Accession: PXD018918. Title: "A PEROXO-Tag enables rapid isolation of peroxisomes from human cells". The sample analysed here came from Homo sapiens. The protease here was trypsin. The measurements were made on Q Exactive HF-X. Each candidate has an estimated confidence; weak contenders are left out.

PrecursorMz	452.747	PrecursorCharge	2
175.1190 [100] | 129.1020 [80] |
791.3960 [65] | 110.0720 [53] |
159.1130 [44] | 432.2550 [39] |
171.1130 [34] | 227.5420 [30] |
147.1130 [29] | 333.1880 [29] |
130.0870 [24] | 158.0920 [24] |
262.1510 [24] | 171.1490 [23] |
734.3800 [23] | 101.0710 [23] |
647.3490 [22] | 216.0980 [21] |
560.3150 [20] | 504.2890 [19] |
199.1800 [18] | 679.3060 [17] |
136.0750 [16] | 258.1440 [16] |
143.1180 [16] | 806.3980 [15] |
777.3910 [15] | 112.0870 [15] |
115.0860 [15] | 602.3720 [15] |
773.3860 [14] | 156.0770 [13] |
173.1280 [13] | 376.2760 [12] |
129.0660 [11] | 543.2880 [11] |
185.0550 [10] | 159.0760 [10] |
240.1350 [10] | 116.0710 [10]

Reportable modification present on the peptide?
No, none.

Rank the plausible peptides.
LGSSQVASR
Assignment confidence: 99%
Close rivals: none

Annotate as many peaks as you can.
imm Q (101.0710), imm R-NH3 (112.0870), a2 (143.1180), y1-NH3 (158.0920), internal AS (159.0760), b2 (171.1130), y1 (175.1190), internal SQ (216.0980), b3-H2O (240.1350), b3 (258.1440), y2 (262.1510), y3 (333.1880), y4 (432.2550), y5-NH3 (543.2880), y5 (560.3150), y6 (647.3490), y7 (734.3800), y8-H2O (773.3860), y8 (791.3960)

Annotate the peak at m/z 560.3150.
The signal at m/z 560.3150 is annotated y5: the last 5 residues (QVASR), charge 1+.

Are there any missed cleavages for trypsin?
Zero.